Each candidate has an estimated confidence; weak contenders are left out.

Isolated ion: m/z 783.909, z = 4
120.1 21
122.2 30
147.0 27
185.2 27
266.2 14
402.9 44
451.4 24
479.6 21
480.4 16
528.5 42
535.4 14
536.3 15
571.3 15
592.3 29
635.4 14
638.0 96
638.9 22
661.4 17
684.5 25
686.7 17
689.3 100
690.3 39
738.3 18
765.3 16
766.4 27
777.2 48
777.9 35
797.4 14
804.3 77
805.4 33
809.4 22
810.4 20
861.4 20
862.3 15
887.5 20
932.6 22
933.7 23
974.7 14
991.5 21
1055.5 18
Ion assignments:
- y7+, 861.4
- y9+ +PP, 1055.5
- y9++, 528.5
- y17++, 932.6
- y22+++, 777.2
- b7+, 804.3
- b7++, 402.9
- b10++ +PPA, 535.4
- b11++ +L, 592.3
- b12++ +S, 635.4
- b15++ +PTS, 777.9
- a2+, 185.2
- b8++ or y3+, 451.4
- b7+ isotope, 805.4
Match: DPPRLPQPPALSPTSLHSADPPPVLTM[+15.9949]ER
Confidence in the match: probable
PTMs: oxidation on M27
Elemental formula: C138H222N38O43S
Monoisotopic mass: 3131.6074 Da
Matched intensity: 39%
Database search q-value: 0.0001
Protein's organism: Mus musculus
Observed mass: 3131.607 Da

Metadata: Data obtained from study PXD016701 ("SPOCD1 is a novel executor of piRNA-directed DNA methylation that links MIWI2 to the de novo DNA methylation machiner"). Taxonomy: Mus musculus. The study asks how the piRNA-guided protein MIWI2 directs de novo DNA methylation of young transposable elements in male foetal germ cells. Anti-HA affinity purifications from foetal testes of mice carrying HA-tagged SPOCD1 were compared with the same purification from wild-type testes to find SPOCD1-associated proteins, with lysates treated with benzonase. Sample conditions: material: foetal testis; time: embryonic day 16.5; genotype: Spocd1 HA-tagged (Spocd1HA/+); treatment: benzonase; extract: anti-HA immunoprecipitation. Digestion enzyme: trypsin. Peptides were fragmented with HCD and the spectra were recorded on Orbitrap Fusion Lumos. MS2 resolution: low (0.5 m/z tolerance).